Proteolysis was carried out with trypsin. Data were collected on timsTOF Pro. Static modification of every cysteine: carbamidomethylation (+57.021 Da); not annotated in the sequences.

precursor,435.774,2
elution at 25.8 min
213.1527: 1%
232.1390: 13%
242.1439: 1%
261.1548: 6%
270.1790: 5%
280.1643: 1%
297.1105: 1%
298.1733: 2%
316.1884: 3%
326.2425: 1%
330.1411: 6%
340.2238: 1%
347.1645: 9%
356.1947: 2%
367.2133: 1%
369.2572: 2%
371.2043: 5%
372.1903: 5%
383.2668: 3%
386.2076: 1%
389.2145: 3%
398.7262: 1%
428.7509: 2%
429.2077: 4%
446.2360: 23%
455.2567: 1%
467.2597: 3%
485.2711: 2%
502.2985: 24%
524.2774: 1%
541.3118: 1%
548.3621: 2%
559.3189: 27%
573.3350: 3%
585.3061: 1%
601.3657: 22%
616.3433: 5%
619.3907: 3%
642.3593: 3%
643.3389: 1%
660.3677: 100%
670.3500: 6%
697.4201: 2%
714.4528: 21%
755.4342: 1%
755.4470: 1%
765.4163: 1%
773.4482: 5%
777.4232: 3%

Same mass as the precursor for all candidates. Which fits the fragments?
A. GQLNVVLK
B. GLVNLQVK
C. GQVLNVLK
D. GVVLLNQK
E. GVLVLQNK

E. Looking at matched b and y ions, we get 0 for A, 2 for B, 0 for C, 3 for D and 6 for E.

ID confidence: high
Assignments:
y2	261.1548
b3	270.1790
internal-LVL	326.2425
internal-LQN	356.1947
y3-H2O	371.2043
y3-NH3	372.1903
y3	389.2145
y4-NH3	485.2711
y4	502.2985
y5	601.3657
y6-NH3	697.4201
y6	714.4528